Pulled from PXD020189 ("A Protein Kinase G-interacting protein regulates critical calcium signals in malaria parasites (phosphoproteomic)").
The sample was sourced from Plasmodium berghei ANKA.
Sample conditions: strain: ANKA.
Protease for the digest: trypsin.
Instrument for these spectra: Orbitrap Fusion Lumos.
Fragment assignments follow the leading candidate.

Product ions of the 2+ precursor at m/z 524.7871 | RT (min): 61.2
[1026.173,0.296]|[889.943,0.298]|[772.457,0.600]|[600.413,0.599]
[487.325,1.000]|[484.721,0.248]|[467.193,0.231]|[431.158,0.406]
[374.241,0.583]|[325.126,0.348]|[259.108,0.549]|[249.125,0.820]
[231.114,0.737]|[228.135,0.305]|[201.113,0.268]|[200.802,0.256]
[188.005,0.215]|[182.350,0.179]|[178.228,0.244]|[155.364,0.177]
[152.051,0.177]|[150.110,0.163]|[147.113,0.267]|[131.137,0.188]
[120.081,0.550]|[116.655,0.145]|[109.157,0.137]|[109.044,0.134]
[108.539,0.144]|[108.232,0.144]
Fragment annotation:
mz,ion
147.11,y1
374.24,y3
487.33,y4
600.41,y5
772.46,y7
259.11,b2-H2O
431.16,b4-H2O
249.13,a2
228.14,internal IN
120.08,imm(F)
Leading candidate: EFGDIINIK, probability 0.99
Formula: C48H77N11O15
Precursor error: -0.4 ppm
Protein: RNA-binding protein, putative (PBANKA_0621400, A0A509AJU4)
Residues: 764-772
Taxon: Plasmodium berghei
Residues the ladder does not order: E1-F2, G3-D4, N7-I8